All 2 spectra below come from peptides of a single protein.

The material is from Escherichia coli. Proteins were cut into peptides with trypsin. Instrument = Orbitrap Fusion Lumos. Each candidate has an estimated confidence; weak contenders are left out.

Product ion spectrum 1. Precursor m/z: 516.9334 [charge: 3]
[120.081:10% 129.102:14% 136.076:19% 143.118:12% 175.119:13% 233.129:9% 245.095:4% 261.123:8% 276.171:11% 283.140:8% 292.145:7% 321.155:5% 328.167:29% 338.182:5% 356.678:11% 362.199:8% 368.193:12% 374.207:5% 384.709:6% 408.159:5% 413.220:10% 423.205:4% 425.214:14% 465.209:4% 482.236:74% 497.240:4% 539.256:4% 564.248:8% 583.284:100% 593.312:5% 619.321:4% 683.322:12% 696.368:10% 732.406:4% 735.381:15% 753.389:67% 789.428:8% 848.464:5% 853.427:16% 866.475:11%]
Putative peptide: FKM[Oxidation]PYIGLTGSYR
Estimated confidence: very high, 99%
Assignments: 120.081 (Imm-F), 136.076 (Imm-Y), 175.119 (y1), 233.129 (internal PY-CO), 245.095 (internal M[Oxidation]P), 261.123 (internal PY), 276.171 (b2), 283.140 (y5-H2O^2), 292.145 (y5^2), 321.155 (y2-NH3), 338.182 (y2), 368.193 (y7-H2O^2), 374.207 (internal PYI), 408.159 (internal M[Oxidation]PY), 423.205 (b3), 425.214 (y3), 465.209 (y4-NH3), 482.236 (y4), 583.284 (y5), 619.321 (b5-CH4SO), 683.322 (b5), 696.368 (y6), 732.406 (b6-CH4SO), 735.381 (y7-H2O), 753.389 (y7), 789.428 (b7-CH4SO), 848.464 (y8-H2O), 853.427 (b7), 866.475 (y8)

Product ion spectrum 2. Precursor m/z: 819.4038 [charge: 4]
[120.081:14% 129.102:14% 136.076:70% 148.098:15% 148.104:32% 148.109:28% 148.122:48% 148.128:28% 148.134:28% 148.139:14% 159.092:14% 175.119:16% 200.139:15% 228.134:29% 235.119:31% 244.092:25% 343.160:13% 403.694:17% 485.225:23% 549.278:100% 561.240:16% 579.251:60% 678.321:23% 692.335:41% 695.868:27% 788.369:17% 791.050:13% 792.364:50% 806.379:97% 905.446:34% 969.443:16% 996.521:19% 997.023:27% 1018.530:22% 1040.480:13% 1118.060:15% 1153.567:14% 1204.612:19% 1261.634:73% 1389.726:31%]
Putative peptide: HPDTQLNYANEFDLNIKGWLLNEPNYR
Estimated confidence: very high, 99%
Assignments: 120.081 (Imm-F), 136.076 (Imm-Y), 159.092 (Imm-W), 175.119 (y1), 200.139 (internal LN-CO), 228.134 (internal LN), 235.119 (b2), 244.092 (internal NE), 343.160 (internal DLN), 403.694 (b7^2), 485.225 (b8^2), 549.278 (y4), 561.240 (b5-H2O), 579.251 (b5), 678.321 (y5), 692.335 (b6), 788.369 (b7-H2O), 792.364 (y6), 806.379 (b7), 905.446 (y7), 969.443 (b8), 996.521 (y16^2), 997.023 (y16^2 M+1), 1018.530 (y8), 1040.480 (b9), 1118.060 (y18^2), 1204.612 (y9), 1261.634 (y10), 1389.726 (y11)

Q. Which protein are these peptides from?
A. Protease 7 (ompT, P58603).

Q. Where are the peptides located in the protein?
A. HPDTQLNYANEFDLNIKGWLLNEPNYR (121-147), FKMPYIGLTGSYR (196-208).

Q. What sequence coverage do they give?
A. They account for 40 of the protein's 317 residues (13%).